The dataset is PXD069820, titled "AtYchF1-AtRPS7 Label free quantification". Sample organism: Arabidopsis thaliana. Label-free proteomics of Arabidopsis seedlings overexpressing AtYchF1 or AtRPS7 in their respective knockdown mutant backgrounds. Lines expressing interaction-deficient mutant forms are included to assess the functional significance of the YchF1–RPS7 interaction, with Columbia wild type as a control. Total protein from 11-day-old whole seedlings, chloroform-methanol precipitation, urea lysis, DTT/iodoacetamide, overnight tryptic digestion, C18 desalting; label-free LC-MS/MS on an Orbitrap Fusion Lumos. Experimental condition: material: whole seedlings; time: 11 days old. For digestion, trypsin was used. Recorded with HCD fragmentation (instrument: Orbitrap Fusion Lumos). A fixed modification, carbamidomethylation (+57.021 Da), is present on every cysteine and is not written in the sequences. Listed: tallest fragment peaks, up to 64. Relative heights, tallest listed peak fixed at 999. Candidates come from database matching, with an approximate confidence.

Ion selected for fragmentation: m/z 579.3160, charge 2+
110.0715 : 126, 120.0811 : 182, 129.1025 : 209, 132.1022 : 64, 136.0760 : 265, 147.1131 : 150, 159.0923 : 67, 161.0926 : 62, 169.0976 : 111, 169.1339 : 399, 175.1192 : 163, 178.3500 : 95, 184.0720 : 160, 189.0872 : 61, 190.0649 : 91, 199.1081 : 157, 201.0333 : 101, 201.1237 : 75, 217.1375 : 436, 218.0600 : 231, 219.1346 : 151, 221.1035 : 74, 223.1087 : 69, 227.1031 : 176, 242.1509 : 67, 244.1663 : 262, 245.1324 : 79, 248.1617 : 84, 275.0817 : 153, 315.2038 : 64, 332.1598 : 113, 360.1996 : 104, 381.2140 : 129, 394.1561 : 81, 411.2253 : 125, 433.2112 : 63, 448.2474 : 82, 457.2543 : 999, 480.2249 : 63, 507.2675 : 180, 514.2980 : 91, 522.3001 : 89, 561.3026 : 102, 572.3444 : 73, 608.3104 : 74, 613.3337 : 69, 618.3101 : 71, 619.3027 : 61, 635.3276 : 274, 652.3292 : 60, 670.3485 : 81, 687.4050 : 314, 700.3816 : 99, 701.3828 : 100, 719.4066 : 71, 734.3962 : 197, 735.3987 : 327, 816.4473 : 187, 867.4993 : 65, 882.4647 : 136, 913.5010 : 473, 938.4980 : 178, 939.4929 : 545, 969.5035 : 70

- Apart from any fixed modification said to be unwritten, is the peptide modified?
  Nope.

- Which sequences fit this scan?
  {"LMPESALTAPK": "99%"}

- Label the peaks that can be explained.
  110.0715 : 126 ?, 120.0811 : 182 ?, 129.1025 : 209 y1-H2O, 132.1022 : 64 ?, 136.0760 : 265 ?, 147.1131 : 150 y1, 159.0923 : 67 ?, 161.0926 : 62 ?, 169.0976 : 111 ?, 169.1339 : 399 ?, 175.1192 : 163 ?, 178.3500 : 95 ?, 184.0720 : 160 ?, 189.0872 : 61 ?, 190.0649 : 91 ?, 199.1081 : 157 ?, 201.0333 : 101 ?, 201.1237 : 75 ?, 217.1375 : 436 a2, 218.0600 : 231 ?, 219.1346 : 151 ?, 221.1035 : 74 ?, 223.1087 : 69 ?, 227.1031 : 176 ?, 242.1509 : 67 ?, 244.1663 : 262 y2, 245.1324 : 79 b2, 248.1617 : 84 ?, 275.0817 : 153 ?, 315.2038 : 64 y3, 332.1598 : 113 ?, 360.1996 : 104 ?, 381.2140 : 129 ?, 394.1561 : 81 ?, 411.2253 : 125 ?, 433.2112 : 63 ?, 448.2474 : 82 y9-H2O 2+, 457.2543 : 999 y9 2+, 480.2249 : 63 ?, 507.2675 : 180 ?, 514.2980 : 91 ?, 522.3001 : 89 ?, 561.3026 : 102 ?, 572.3444 : 73 ?, 608.3104 : 74 ?, 613.3337 : 69 ?, 618.3101 : 71 ?, 619.3027 : 61 ?, 635.3276 : 274 ?, 652.3292 : 60 ?, 670.3485 : 81 ?, 687.4050 : 314 y7, 700.3816 : 99 ?, 701.3828 : 100 ?, 719.4066 : 71 ?, 734.3962 : 197 ?, 735.3987 : 327 ?, 816.4473 : 187 y8, 867.4993 : 65 ?, 882.4647 : 136 ?, 913.5010 : 473 y9, 938.4980 : 178 ?, 939.4929 : 545 ?, 969.5035 : 70 ?
Another precursor seems to contribute: GCGFVQFANR/2 at m/z 578.27, with 175.1192 (y1) | 218.0600 (b2) | 275.0817 (b3) | 360.1996 (y3) | 507.2675 (y4) | 635.3276 (y5) | 734.3962 (y6)